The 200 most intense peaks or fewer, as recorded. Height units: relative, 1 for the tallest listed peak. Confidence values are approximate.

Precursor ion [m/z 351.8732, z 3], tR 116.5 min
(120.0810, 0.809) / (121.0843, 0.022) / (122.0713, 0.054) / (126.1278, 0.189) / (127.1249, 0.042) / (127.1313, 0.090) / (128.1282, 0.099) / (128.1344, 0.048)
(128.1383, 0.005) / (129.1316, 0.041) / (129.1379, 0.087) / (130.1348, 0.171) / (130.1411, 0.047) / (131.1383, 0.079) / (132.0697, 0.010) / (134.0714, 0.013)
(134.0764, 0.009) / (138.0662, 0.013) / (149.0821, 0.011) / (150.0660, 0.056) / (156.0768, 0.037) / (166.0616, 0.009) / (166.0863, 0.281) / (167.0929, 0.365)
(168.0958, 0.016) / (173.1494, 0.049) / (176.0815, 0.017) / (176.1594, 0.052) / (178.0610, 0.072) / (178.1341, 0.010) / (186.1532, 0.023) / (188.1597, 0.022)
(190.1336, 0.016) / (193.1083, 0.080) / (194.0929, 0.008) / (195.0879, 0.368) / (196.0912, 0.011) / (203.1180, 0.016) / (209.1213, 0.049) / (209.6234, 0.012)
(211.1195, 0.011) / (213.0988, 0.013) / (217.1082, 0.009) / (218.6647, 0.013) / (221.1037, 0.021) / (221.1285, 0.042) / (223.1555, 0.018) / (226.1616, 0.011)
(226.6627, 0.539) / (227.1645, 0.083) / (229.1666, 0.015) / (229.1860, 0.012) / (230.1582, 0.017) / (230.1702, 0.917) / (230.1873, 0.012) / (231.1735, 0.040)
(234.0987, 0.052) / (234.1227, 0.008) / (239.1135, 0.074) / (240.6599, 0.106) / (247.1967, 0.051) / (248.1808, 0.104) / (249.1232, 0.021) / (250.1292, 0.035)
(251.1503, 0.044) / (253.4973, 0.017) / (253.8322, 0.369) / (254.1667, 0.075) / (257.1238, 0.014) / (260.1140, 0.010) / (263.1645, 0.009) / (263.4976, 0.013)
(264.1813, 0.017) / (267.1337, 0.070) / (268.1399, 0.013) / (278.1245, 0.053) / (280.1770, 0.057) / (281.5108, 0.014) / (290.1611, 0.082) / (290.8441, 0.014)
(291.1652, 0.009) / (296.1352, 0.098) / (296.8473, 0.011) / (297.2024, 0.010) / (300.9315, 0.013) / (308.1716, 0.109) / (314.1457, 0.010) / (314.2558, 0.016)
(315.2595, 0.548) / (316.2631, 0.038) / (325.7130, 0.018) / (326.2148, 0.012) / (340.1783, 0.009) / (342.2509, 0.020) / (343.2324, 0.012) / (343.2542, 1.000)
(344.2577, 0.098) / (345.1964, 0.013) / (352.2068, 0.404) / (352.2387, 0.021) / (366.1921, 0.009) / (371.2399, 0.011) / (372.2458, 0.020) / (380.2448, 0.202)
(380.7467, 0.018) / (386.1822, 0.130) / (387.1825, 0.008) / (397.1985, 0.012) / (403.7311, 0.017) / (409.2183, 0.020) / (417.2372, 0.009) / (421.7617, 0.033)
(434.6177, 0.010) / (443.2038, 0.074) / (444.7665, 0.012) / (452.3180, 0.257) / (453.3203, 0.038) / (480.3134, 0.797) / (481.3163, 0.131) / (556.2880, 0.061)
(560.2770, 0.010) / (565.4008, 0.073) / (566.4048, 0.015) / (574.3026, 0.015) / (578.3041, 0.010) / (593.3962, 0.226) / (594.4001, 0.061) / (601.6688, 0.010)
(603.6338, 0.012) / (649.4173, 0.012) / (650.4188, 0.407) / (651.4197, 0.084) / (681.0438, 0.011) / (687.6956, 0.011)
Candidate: (+229.16)-LHLGHTF
Posterior probability: 95%
Elemental formula: C47[13C]4H77N12[15N]O11
Calculated monoisotopic mass: 1052.5970 Da
Error: +0.7 ppm
Bonds covered: 6 of 6
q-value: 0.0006
Neutral mass: 1052.598 Da
Fragment matches: b1+ (343.2542), tag ion (230.1702), imm. F (120.0810), b2+ (480.3134), a1+ (315.2595), b4+ (650.4188), GH internal (195.0879), GH-CO internal (167.0929), y1+ (166.0863), a2+ (452.3180), b3+ (593.3962), tag reporter (126.1278), tag reporter (130.1348), b2+ isotope (481.3163), y3-H2O+ (386.1822), HLG internal (308.1716), b2++ (240.6599), tag reporter (128.1282), b1+ isotope (344.2577), GHT internal (296.1352), tag reporter (127.1313), tag reporter (129.1379), b4+ isotope (651.4197), tag reporter (131.1383), HT internal (239.1135), y4-H2O+ (443.2038), a3+ (565.4008), y2+ (267.1337), y5-H2O+ (556.2880), b3+ isotope (594.4001), GHT-H2O internal (278.1245), tag reporter (128.1344), tag reporter (130.1411), HL internal (251.1503), tag reporter (127.1249), tag reporter (129.1316), tag ion isotope (231.1735), a1+ isotope (316.2631), a2+ isotope (453.3203), imm. F isotope (121.0843), y2-H2O+ (249.1232), HT-H2O internal (221.1037), LGHT internal (409.2183), b4++ (325.7130), HL-CO internal (223.1555), GH-CO internal isotope (168.0958), y5+ (574.3026), a3+ isotope (566.4048), y2+ isotope (268.1399), b4++ isotope (326.2148), b6++ (444.7665), GH internal isotope (196.0912), HT-CO internal (211.1195), b3++ (297.2024), y3-H2O+ isotope (387.1825), tag reporter (128.1383)

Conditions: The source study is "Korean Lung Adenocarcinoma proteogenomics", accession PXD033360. The sample originates from Homo sapiens. Recorded for this sample: material: lung tissue; clinical group: never-smoker lung adenocarcinoma without EGFR or ALK alteration; extract: tryptic peptides, high-pH reversed-phase fraction, global proteome; fraction: 14. The digesting enzyme was trypsin. The peptide ions were fragmented by HCD; the mass spectrometer was Q Exactive.